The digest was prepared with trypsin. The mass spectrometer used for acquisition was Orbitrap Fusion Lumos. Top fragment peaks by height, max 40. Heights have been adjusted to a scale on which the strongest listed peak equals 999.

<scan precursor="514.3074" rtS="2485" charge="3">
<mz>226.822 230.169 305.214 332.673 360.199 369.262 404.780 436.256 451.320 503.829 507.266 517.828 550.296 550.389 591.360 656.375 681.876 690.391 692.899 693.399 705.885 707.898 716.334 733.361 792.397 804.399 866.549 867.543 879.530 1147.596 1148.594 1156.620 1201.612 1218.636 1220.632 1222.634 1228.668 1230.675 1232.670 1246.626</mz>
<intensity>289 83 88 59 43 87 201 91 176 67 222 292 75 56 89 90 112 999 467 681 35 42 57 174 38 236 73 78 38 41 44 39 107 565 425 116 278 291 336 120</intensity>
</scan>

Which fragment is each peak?
360.20 -> y3; 507.27 -> y4; 733.36 -> y6; 804.40 -> y7; 369.26 -> b1++; 404.78 -> b2++; 517.83 -> b4++; 591.36 -> b5++; 716.33 -> y6-NH3; 305.21 -> tag ion

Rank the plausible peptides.
[TMTpro]-K[TMTpro]APEFQGR [0.95]

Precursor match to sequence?
Theoretical m/z = 514.3079, thus error = -1.0 ppm.